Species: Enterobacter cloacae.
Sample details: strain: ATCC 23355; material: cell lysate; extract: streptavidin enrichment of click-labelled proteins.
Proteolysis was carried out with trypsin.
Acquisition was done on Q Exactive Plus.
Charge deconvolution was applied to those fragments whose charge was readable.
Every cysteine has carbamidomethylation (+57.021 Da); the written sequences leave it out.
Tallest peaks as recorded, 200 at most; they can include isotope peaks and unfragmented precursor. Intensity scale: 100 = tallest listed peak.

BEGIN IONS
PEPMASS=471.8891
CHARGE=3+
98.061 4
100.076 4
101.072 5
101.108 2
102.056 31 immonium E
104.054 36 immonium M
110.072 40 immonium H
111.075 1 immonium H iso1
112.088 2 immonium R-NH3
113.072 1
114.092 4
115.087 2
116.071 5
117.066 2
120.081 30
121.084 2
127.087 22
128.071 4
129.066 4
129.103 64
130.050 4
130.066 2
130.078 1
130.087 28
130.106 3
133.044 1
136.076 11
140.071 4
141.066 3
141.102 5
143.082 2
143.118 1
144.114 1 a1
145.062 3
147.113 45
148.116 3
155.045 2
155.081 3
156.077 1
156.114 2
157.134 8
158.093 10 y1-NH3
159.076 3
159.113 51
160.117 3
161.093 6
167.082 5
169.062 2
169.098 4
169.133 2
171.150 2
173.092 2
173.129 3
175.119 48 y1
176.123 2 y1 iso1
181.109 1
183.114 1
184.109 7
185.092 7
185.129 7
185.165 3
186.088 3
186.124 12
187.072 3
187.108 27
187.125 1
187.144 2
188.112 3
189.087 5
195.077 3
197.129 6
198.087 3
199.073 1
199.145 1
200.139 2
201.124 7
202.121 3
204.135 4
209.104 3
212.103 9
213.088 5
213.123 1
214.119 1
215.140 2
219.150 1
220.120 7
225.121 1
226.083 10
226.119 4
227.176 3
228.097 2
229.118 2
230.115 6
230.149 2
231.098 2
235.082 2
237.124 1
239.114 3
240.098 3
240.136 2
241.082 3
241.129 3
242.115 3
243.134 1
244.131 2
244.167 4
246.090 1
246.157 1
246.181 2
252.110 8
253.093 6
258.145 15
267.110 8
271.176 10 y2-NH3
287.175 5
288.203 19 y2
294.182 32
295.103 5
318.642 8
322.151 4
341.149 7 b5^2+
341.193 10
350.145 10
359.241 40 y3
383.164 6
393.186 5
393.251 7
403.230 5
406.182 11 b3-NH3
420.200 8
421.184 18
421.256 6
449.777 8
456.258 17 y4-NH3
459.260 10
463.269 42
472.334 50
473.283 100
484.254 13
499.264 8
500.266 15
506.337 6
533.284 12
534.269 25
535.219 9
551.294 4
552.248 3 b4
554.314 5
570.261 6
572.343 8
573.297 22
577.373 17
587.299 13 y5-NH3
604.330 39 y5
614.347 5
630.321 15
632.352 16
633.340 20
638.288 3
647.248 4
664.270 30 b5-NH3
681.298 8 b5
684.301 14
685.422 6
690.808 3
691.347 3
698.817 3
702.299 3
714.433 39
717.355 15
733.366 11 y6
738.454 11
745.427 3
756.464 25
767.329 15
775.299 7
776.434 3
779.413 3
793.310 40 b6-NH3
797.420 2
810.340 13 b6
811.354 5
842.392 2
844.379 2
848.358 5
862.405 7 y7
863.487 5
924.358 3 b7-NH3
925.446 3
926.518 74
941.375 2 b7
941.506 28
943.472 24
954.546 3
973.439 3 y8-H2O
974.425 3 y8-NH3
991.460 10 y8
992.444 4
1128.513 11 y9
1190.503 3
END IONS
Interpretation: K(carb)NHEEEMNALR
Certainty: more likely than not, 75%
Lower-ranked matches: (carb)-KNHEEEMNALR (less likely, 10%)
Same sequence; the site is what is uncertain.